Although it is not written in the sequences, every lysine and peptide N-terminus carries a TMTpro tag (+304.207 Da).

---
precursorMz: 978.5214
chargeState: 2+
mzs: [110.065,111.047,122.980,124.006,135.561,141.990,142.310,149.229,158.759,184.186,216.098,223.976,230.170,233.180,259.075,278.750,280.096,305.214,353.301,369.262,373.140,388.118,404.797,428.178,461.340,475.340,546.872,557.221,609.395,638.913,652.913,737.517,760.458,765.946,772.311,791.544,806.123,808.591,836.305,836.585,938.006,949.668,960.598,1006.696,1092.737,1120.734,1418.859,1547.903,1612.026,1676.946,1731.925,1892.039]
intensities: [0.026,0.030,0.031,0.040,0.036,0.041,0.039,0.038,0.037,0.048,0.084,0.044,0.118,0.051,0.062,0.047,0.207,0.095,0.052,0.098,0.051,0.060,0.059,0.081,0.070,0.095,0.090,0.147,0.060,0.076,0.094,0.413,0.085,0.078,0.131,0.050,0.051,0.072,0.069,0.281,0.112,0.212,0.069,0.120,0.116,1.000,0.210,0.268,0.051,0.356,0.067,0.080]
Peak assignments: 280.096 (y(2) +M[+15.9949]N), 836.305 (y(7)), 737.517 (b(1) +K), 836.585 (b(2) +V), 949.668 (b(3) +L), 1006.696 (b(4) +G), 1120.734 (b(5) +N), 609.395 (b(6)^2+ +P), 652.913 (b(7)^2+ +S), 1418.859 (b(8) +N), 1547.903 (b(9) +E), 1676.946 (b(10) +E), 216.098 (y(2)-CH4SO), 772.311 (y(7)-CH4SO), 765.946 (b(9)-NH3^2+), 808.591 (a(2)), 1092.737 (a(5)), 428.178 (PSNE internal), 557.221 (PSNEE internal), 305.214 (tag ion)
Proposed peptide: KVLGNPSNEEM[+15.9949]N [0.99]
Mods: oxidation on M11
Formula: C70[13C]14H140N18[15N]4O28S
Monoisotopic mass: 1955.0279 Da
Error: +0.2 ppm
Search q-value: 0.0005
Protein: Myosin light chain 1/3, skeletal muscle isoform (Myl1, P05977)
Location: 87-98
Taxon: Mus musculus

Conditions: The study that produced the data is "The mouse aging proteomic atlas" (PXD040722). The sample was sourced from Mus musculus. The sample: strain: C57BL/6J; genotype: wild type; mixed in run: ages 6, 15, 24 and 30 months. Proteins were subjected to digestion with trypsin. For these measurements the instrument was Orbitrap Fusion Lumos.